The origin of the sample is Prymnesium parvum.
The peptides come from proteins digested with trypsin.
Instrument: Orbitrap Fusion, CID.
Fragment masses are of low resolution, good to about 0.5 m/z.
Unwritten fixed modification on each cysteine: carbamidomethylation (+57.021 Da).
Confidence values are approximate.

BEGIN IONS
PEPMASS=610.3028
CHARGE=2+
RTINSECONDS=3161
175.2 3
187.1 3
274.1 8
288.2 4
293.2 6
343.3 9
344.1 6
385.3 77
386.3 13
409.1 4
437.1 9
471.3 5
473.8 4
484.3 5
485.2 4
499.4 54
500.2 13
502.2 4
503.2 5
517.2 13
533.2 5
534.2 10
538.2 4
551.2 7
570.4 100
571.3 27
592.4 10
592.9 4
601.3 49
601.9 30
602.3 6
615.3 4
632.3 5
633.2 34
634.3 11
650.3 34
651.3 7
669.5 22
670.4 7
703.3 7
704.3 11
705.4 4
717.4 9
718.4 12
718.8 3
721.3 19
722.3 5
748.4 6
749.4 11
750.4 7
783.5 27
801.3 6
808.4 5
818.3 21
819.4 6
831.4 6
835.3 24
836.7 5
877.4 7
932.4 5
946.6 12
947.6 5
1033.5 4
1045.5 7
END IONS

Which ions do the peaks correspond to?
* 175.2 = y1
* 274.1 = b3
* 288.2 = y2
* 385.3 = y3
* 386.3 = y3 isotope
* 409.1 = a4
* 437.1 = b4
* 473.8 = y8(2+)
* 499.4 = y4
* 500.2 = y4 isotope
* 533.2 = b5-H2O
* 534.2 = b5-NH3
* 551.2 = b5
* 570.4 = y5
* 571.3 = y5 isotope
* 601.3 = parent-H2O(2+)
* 632.3 = b6-H2O
* 633.2 = b6-NH3
* 634.3 = b6-NH3 isotope
* 650.3 = b6
* 651.3 = b6 isotope
* 669.5 = y6
* 670.4 = y6 isotope
* 703.3 = b7-H2O
* 704.3 = b7-NH3
* 705.4 = b7-NH3 isotope
* 721.3 = b7
* 722.3 = b7 isotope
* 783.5 = y7
* 818.3 = b8-NH3
* 819.4 = b8-NH3 isotope
* 835.3 = b8
* 932.4 = b9
* 946.6 = y8
* 947.6 = y8 isotope
* 1045.5 = b10

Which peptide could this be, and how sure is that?
  SGEYNVANPIR (high)

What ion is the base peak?
m/z 570.4, ion y5, the last 5 residues (ANPIR), charge 1+.

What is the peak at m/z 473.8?
At m/z 473.8: y8(2+), corresponding to the last 8 residues (YNVANPIR), charge 2+.